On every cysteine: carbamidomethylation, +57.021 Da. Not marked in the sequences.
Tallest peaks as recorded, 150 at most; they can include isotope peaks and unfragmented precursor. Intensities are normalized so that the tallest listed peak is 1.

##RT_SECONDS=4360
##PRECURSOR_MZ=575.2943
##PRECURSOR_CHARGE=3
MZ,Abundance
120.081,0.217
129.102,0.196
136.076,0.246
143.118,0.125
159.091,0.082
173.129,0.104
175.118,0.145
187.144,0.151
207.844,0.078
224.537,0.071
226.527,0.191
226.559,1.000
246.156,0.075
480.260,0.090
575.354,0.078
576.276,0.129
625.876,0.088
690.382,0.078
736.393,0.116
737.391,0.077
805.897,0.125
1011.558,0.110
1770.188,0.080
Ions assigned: 175.118 is y1, 246.156 is y2, 736.393 is y6, 1011.558 is y8, 805.897 is y13++, 143.118 is a2, 120.081 is Imm-F, 136.076 is Imm-Y, 737.391 is y6 isotope
Putative IDs:
1) LGSYEYFKDVLYAR - 0.90
Modifications: none
Chemical formula: C82H118N18O23
Theoretical neutral mass: 1722.8617 Da
Precursor error: -0.4 ppm
Matched intensity: 34%
Cleavages seen: 5 of 13
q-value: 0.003
Source protein: Mitochondrial carrier (FOMPIDRAFT_1034659, S8EM84)
Location: 92-105
Observed mass: 1722.861 Da
Stretches of unproven order: G2-Y6, F7-K8, D9-Y12

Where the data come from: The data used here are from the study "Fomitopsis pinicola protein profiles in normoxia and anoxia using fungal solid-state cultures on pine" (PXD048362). Organism: Fomitopsis pinicola. The proteins had been digested by trypsin. Instrument of acquisition: Orbitrap Exploris 480.